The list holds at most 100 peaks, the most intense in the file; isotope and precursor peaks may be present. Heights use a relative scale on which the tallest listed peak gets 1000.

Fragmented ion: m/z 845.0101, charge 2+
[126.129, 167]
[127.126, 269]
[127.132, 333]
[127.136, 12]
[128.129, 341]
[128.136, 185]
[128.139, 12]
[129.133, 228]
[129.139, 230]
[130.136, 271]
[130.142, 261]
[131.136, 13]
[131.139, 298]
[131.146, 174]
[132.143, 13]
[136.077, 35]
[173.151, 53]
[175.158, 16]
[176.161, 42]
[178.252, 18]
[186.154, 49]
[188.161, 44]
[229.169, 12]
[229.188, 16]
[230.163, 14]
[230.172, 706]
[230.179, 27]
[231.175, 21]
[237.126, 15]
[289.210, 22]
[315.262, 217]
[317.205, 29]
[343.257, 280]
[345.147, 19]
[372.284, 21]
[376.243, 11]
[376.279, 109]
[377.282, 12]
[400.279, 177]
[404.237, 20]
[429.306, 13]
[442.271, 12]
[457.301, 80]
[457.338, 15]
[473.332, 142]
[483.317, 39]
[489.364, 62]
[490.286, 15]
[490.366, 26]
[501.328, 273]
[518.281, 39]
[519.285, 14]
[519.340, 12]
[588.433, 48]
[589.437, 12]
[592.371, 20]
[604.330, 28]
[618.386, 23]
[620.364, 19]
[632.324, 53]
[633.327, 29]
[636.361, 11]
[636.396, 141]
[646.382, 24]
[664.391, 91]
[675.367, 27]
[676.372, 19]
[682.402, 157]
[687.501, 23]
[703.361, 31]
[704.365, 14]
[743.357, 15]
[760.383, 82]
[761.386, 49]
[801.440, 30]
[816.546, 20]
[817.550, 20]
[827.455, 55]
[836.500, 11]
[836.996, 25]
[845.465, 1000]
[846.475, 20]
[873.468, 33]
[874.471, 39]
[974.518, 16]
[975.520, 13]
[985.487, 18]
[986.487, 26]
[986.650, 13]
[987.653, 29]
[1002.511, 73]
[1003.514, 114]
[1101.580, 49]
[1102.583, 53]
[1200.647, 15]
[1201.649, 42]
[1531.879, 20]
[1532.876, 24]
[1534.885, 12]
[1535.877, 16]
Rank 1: (+229.16)-SSNNAGIEVVIK(+229.16)
Est. probability: 99%
Precursor error: +10.8 ppm | Matched intensity: 57% | Bonds covered: 11 of 11 | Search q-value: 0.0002 | Protein's organism: Desulfitobacterium hafniense | Neutral mass: 1688.006 Da | Order taken from the database: none
Interpreted peaks: reporter ion at 126.129; reporter ion at 127.126; reporter ion at 127.132; reporter ion at 127.136; reporter ion at 128.129; reporter ion at 128.136; reporter ion at 128.139; reporter ion at 129.133; reporter ion at 129.139; reporter ion at 130.136; reporter ion at 130.142; reporter ion at 131.136; reporter ion at 131.139; reporter ion at 131.146; reporter ion M+1 at 132.143; tag ion at 230.172; tag ion M+1 at 231.175; a1 at 289.210; b1 at 317.205; a2 at 376.243; y1 at 376.279; y1 M+1 at 377.282; b2 at 404.237; y2 at 489.364; a3 at 490.286; y2 M+1 at 490.366; b3 at 518.281; b3 M+1 at 519.285; y3 at 588.433; y3 M+1 at 589.437; a4 at 604.330; b4 at 632.324; b4 M+1 at 633.327; a5 at 675.367; a5 M+1 at 676.372; y4 at 687.501; b5 at 703.361; b5 M+1 at 704.365; b6-NH3 at 743.357; b6 at 760.383; b6 M+1 at 761.386; y5 at 816.546; y5 M+1 at 817.550; prec-NH3(2+) at 836.500; b7 at 873.468; a8 at 974.518; a8 M+1 at 975.520; b8-NH3 at 985.487; y7 at 986.650; b8 at 1002.511; b9 at 1101.580; b9 M+1 at 1102.583; b10 at 1200.647

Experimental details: Sample organism: Desulfitobacterium hafniense DCB-2. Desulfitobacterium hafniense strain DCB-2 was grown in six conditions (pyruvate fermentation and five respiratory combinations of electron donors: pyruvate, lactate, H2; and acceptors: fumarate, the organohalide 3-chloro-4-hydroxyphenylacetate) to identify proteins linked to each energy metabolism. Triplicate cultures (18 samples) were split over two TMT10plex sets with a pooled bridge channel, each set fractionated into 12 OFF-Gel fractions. The sample: strain: DCB-2; material: cells; extract: OFF-Gel peptide fraction; fraction: 07. Digest: trypsin. Instrument used: Orbitrap Fusion Lumos. Fragmentation used: HCD.